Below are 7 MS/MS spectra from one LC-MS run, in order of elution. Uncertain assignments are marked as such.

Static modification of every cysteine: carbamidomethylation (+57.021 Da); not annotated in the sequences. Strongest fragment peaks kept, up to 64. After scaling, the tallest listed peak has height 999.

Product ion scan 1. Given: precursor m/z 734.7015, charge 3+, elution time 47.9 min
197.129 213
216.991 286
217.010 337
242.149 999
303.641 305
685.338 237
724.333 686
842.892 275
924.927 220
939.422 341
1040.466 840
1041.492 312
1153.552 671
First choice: GALLYSNNSKLTSQANSNYR as its M+1 isotope
Confidence: good, 90%
Bonds covered: 5 of 19
Precursor neutral mass: 2201.083 Da (M+1 peak)
Residues the ladder does not order: G1-L3, L4-K10, S13-Q14, A15-R20
Ion assignments:
| m/z | ion |
|---|---|
| 724.333 | y(6) |
| 939.422 | y(8) |
| 1040.466 | y(9) |
| 1153.552 | y(10) |
| 242.149 | b(3) |

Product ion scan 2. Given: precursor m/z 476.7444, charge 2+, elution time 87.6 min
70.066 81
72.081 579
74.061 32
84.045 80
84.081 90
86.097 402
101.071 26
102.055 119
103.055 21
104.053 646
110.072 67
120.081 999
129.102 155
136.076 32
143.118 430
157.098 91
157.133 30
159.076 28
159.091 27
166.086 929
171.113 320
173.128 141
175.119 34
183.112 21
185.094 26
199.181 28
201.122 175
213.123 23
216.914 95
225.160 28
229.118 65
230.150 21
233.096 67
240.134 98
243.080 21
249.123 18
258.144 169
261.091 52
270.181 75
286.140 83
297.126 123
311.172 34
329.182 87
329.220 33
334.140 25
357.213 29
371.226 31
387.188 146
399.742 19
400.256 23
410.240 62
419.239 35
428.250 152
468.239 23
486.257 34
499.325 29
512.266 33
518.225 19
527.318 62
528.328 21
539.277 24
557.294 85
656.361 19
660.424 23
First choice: unassigned
Precursor neutral mass: 951.474 Da

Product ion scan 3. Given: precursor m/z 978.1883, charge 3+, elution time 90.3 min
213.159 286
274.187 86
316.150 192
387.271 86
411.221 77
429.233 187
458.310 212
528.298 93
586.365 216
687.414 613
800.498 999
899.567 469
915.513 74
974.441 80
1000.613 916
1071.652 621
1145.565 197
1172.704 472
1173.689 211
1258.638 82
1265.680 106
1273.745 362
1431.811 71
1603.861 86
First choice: no reliable match
Precursor neutral mass: 2931.543 Da

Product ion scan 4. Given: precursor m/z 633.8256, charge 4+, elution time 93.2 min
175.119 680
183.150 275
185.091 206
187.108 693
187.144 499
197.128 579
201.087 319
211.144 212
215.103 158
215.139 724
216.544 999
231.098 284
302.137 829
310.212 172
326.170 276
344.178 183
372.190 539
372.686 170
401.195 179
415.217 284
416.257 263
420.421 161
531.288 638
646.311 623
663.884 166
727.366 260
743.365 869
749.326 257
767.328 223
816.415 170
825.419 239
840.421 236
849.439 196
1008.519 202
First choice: ITEGFHIAKISDKTELSNM[+15.9949]PER
Confidence: tentative, 50%
Precursor neutral mass: 2531.273 Da
Ion assignments:
| m/z | ion |
|---|---|
| 175.119 | y(1) |
| 749.326 | y(6) |
| 215.139 | b(2) |
| 344.178 | b(3) |
| 401.195 | b(4) |
| 197.128 | b(2)-H2O |
| 326.170 | b(3)-H2O |
| 187.144 | a(2) |

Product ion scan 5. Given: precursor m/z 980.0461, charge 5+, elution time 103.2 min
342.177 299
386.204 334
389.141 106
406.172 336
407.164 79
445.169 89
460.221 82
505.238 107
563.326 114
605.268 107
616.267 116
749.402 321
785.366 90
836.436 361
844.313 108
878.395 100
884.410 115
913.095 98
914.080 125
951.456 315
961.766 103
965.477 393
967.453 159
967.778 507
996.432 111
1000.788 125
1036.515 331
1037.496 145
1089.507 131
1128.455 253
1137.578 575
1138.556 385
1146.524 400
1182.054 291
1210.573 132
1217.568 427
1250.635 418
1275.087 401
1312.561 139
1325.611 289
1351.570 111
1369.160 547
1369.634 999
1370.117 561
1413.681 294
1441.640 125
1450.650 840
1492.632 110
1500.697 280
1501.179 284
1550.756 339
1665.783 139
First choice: no confident match
Precursor neutral mass: 4895.194 Da

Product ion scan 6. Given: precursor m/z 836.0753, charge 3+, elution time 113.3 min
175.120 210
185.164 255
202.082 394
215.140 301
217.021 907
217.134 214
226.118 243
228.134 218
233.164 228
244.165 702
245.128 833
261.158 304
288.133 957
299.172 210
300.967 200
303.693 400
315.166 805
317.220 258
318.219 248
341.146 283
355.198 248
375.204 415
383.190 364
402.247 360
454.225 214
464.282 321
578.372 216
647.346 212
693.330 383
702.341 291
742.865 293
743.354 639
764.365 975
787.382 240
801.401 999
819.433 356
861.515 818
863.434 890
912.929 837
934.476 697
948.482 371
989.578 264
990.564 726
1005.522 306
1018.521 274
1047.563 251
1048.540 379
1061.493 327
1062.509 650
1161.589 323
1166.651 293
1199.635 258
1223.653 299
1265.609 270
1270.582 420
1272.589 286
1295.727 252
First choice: none found
Precursor neutral mass: 2505.204 Da

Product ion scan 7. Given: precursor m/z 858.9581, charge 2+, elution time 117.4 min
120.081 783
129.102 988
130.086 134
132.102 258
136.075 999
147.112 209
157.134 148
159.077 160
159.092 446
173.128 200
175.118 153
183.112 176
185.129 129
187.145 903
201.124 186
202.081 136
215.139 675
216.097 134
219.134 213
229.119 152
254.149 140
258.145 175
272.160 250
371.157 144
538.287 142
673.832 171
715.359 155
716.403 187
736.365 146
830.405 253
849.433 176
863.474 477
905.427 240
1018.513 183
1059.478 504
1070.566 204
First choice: TLGIEIKDEAWLESL
Confidence: fair, 75%
Precursor neutral mass: 1715.902 Da
Ion assignments:
| m/z | ion |
|---|---|
| 132.102 | y(1) |
| 219.134 | y(2) |
| 215.139 | b(2) |
| 272.160 | b(3) |
| 1070.566 | b(10) |
| 201.124 | y(2)-H2O |
| 254.149 | b(3)-H2O |
| 187.145 | a(2) |
| 159.092 | immonium W |

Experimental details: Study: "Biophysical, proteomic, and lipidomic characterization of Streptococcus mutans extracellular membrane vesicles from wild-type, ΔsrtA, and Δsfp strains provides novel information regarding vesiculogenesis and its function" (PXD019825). Origin (species): Streptococcus mutans serotype C. Recorded for this sample: material: cytoplasmic membrane; medium: Terleckyj defined medium; genotype: srtA deletion. Cleavage enzyme: trypsin. The data come from Q Exactive HF.